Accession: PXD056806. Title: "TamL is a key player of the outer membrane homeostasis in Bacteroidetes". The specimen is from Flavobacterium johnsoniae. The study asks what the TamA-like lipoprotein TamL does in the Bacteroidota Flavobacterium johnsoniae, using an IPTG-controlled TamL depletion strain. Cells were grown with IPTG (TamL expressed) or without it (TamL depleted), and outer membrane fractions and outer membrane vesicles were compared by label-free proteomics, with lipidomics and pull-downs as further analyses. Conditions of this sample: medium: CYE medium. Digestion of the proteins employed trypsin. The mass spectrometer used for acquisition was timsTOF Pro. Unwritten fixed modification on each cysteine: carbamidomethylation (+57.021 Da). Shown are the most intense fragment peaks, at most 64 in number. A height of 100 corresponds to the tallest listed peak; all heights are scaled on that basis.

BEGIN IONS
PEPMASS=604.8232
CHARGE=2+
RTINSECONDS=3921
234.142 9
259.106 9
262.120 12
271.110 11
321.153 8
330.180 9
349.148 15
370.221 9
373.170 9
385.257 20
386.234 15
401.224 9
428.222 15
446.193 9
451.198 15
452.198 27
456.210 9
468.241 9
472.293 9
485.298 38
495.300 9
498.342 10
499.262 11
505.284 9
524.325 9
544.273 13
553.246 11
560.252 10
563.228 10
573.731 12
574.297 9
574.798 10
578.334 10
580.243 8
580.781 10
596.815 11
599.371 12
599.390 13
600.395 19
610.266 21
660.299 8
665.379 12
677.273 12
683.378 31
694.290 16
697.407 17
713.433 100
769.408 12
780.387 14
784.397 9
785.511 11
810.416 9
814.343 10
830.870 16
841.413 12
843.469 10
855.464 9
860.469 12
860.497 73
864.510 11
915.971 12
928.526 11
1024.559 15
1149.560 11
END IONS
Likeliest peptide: ANYFNTLPLR
Match confidence: 99%
Other candidates: none found
Modifications: none | Elemental formula: C56H85N15O15 | Theoretical neutral mass: 1207.6350 Da | Precursor mass error: -2.6 ppm | Matched intensity: 30% | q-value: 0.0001 | Protein's organism: Flavobacterium johnsoniae
Matched peaks: 321.15 (a3); 349.15 (b3); 385.26 (y3); 498.34 (y4); 599.39 (y5); 610.27 (b5); 694.29 (b6-17); 713.43 (y6); 843.47 (y7-17); 860.50 (y7)